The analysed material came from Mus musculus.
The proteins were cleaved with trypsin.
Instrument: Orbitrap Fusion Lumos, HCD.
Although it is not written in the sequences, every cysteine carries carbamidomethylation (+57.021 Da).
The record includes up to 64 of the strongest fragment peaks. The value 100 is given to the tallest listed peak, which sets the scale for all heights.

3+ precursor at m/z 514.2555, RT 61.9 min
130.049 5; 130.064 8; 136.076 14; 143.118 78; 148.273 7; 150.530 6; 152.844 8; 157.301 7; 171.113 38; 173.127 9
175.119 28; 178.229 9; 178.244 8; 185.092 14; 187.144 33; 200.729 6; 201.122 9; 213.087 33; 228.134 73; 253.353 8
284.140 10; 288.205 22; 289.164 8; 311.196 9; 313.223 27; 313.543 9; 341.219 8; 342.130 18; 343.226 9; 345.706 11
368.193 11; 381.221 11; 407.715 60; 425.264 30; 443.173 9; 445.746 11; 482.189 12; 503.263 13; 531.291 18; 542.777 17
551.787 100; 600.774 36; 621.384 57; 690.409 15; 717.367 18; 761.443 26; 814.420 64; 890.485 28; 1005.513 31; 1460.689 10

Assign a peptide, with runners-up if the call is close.
1. GLGLPDEAS(+79.97)PVHLR [99%]

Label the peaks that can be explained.
143.12 (a2), 171.11 (b2), 175.12 (y1), 185.09 (internal-PD-CO), 213.09 (internal-PD), 228.13 (b3), 288.21 (y2), 311.20 (y5++), 313.22 (a4), 341.22 (b4), 342.13 (internal-PDE), 345.71 (y6-H3PO4++), 381.22 (y7-H3PO4++), 425.26 (y3), 445.75 (y8-H3PO4++), 503.26 (y9-H3PO4++), 551.79 (y10-H3PO4++), 600.77 (y10++), 621.38 (y5), 690.41 (y6-H3PO4), 761.44 (y7-H3PO4), 890.49 (y8-H3PO4), 1005.51 (y9-H3PO4)

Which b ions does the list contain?
b2, b3 and b4.

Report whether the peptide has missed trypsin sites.
No.

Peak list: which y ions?
y1, y2, y3, y5 and y10.